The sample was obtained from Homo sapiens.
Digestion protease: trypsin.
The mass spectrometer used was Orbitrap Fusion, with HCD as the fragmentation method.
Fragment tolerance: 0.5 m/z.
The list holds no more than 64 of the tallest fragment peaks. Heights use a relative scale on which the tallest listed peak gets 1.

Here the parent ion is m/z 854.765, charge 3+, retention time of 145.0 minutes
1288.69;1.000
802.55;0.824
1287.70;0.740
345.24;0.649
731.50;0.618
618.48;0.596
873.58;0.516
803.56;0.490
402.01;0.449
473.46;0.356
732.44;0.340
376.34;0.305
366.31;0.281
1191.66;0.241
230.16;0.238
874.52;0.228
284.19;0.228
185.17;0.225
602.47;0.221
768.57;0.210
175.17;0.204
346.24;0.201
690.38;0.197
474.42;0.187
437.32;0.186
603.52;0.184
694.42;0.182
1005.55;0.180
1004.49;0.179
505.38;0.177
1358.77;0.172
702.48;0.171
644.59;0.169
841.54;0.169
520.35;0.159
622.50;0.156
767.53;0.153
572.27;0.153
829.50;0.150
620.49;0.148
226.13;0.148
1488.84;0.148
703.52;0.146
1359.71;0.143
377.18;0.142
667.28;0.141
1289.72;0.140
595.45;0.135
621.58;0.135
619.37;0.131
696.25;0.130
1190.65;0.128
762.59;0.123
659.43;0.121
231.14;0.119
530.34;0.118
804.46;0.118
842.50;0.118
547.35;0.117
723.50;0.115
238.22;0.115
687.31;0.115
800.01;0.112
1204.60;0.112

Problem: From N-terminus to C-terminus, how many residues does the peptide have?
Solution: Residues: 22.

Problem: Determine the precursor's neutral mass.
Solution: It comes to 2561.273 Da, via (m/z − 1.00728) × 3.

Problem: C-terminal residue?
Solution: Arginine, symbol R.

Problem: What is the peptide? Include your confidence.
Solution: [+229.1629]-MGSLLAATTEAPGEYFFSDGIR
Est. probability: 0.99

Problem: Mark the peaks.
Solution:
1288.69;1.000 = none
802.55;0.824 = b6
1287.70;0.740 = y11
345.24;0.649 = y3
731.50;0.618 = b5
618.48;0.596 = b4
873.58;0.516 = b7
803.56;0.490 = b6 13C
402.01;0.449 = b6 2+
473.46;0.356 = none
732.44;0.340 = b5 13C
376.34;0.305 = none
366.31;0.281 = none
1191.66;0.241 = none
230.16;0.238 = none
874.52;0.228 = b7 13C
284.19;0.228 = none
185.17;0.225 = none
602.47;0.221 = none
768.57;0.210 = none
175.17;0.204 = y1
346.24;0.201 = none
690.38;0.197 = none
474.42;0.187 = none
437.32;0.186 = none
603.52;0.184 = none
694.42;0.182 = y6
1005.55;0.180 = none
1004.49;0.179 = y8
505.38;0.177 = b3
1358.77;0.172 = y12
702.48;0.171 = none
644.59;0.169 = y11 2+
841.54;0.169 = y7
520.35;0.159 = none
622.50;0.156 = none
767.53;0.153 = none
572.27;0.153 = none
829.50;0.150 = none
620.49;0.148 = none
226.13;0.148 = none
1488.84;0.148 = none
703.52;0.146 = none
1359.71;0.143 = y12 13C
377.18;0.142 = none
667.28;0.141 = none
1289.72;0.140 = none
595.45;0.135 = none
621.58;0.135 = none
619.37;0.131 = b4 13C
696.25;0.130 = none
1190.65;0.128 = y10
762.59;0.123 = none
659.43;0.121 = none
231.14;0.119 = none
530.34;0.118 = y5-NH3
804.46;0.118 = none
842.50;0.118 = y7 13C
547.35;0.117 = y5
723.50;0.115 = none
238.22;0.115 = none
687.31;0.115 = none
800.01;0.112 = none
1204.60;0.112 = b10

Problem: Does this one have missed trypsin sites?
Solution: Missed sites: 0.